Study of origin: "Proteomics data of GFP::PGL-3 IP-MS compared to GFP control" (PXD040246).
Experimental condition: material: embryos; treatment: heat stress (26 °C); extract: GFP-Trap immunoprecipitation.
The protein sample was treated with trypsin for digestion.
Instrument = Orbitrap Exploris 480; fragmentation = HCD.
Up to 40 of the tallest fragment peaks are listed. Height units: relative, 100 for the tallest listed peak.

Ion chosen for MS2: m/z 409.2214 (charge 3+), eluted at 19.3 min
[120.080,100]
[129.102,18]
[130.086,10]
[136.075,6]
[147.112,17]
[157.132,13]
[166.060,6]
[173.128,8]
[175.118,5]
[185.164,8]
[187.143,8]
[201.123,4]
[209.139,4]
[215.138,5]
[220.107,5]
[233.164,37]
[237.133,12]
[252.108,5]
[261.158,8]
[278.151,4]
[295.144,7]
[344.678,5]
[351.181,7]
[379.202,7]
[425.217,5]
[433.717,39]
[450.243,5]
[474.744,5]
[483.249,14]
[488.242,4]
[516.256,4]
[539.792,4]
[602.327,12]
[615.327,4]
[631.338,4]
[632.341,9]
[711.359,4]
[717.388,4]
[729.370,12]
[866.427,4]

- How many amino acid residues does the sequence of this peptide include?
  Number of residues: 10.

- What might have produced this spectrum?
  FLVHNVHTMK
Confidence in the match: 99%

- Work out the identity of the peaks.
  120.080 = Imm-F; 129.102 = y1-H2O; 130.086 = y1-NH3; 147.112 = y1; 209.139 = internal VH-CO; 233.164 = a2; 237.133 = internal VH; 252.108 = internal HN; 261.158 = b2; 278.151 = y2; 379.202 = y3; 433.717 = y7++; 450.243 = internal VHNV; 483.249 = y8++; 516.256 = y4; 539.792 = y9++; 615.327 = y5; 711.359 = y6-H2O; 729.370 = y6; 866.427 = y7